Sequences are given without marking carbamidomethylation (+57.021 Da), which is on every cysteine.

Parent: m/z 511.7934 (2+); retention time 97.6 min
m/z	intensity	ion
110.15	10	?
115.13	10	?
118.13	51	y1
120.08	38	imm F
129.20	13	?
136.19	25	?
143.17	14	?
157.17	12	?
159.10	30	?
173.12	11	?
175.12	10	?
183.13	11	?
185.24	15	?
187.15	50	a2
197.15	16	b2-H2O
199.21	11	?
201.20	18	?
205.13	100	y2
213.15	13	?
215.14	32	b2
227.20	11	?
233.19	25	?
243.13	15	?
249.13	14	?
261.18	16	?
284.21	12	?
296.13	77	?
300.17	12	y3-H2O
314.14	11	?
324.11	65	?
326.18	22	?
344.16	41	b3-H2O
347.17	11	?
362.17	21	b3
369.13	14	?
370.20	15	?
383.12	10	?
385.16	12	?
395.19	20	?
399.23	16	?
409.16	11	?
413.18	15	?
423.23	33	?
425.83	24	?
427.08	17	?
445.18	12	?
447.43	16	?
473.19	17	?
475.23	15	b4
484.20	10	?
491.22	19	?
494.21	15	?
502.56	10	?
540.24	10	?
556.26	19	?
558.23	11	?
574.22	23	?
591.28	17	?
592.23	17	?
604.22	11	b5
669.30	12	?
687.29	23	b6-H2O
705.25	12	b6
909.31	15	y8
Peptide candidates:
  ITFIETLSV (confidence 0.99)
Mods: none
Calculated mass: 1021.5696 Da
Share of listed intensity explained: 33%
Protein match: Uncharacterized protein (SPN3US_0178, G5DES1)
Protein positions: 167-175
Protein's organism: Salmonella phage
Order not fixed by the main ion series: none

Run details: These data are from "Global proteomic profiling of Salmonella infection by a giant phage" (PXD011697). The specimen is from Salmonella phage SPN3US. Recorded for this sample: material: cells; medium: M9CA medium with glucose. Enzyme used for proteolysis: trypsin. MS/MS acquired on Orbitrap Fusion Lumos. Fragment tolerance: 0.5 m/z.